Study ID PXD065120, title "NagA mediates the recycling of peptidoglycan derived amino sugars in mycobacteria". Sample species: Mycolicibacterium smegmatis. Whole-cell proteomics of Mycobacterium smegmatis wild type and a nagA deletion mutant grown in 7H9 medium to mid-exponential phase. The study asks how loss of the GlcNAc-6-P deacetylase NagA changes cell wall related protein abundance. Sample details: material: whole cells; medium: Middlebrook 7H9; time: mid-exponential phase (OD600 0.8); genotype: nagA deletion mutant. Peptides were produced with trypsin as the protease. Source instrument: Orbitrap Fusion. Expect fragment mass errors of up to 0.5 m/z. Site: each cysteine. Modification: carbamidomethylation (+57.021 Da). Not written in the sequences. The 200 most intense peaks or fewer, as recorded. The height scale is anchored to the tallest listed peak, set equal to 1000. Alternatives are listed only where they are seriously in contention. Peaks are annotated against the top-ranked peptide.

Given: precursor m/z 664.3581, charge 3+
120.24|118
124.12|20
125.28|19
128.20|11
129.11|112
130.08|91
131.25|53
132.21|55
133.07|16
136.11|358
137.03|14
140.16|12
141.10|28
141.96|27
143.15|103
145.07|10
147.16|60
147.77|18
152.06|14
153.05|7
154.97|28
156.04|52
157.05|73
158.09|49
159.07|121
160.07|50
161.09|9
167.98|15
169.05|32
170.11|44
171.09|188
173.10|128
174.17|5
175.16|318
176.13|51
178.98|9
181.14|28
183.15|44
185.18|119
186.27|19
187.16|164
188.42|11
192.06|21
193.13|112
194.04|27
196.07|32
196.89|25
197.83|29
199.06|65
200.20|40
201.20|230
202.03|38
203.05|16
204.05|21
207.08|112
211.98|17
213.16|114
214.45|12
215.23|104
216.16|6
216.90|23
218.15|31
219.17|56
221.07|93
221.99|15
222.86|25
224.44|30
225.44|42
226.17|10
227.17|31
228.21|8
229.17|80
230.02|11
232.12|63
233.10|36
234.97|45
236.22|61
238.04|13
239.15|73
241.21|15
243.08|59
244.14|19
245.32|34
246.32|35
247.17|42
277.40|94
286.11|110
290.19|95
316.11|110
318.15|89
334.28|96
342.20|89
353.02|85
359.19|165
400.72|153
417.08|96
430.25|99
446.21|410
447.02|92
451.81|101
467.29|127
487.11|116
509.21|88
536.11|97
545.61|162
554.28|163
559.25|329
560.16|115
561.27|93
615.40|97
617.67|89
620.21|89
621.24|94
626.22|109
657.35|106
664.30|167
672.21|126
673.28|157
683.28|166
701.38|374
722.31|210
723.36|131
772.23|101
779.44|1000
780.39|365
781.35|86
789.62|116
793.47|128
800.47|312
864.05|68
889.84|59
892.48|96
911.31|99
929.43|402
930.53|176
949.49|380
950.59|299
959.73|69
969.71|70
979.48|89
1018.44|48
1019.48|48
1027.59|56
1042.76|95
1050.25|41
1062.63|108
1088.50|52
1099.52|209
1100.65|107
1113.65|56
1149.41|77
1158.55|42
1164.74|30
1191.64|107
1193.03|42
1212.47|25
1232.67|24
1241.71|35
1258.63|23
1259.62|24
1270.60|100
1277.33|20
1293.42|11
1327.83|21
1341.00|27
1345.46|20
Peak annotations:
mz,ion
175.16,y1 +R
359.19,y3 +LA
446.21,y4 +S
559.25,y5 +L
722.31,y6 +Y
779.44,y7 +G
892.48,y8 +L
949.49,y9 +G
1062.63,y10 +I
1191.64,y11 +E
239.15,b2 +HT
467.29,b4 +LD
554.28,b5 +S
701.38,b6 +F
800.47,b7 +V
400.72,b7 2+
929.43,b8 +E
1099.52,b10 +IG
157.05,y1-H2O
229.17,y2-NH3
221.07,b2-H2O
683.28,b6-H2O
673.28,a6
136.11,immonium Y
447.02,y4 iso1
560.16,y5 iso1
780.39,y7 iso1
930.53,b8 iso1
1100.65,b10 iso1
Peptide matches:
  HTLDSFVEIGLGYLSLAR [confident, 99%]
Chemical formula: C91H143N23O27; Monoisotopic mass: 1990.0524 Da; Precursor error: +0.0 ppm; Backbone bonds with an ion: 14 of 17; Taxon: Mycolicibacterium smegmatis; Measured neutral mass: 1990.052 Da; Residues whose order the peaks leave open: H1-T2, L3-D4, L16-A17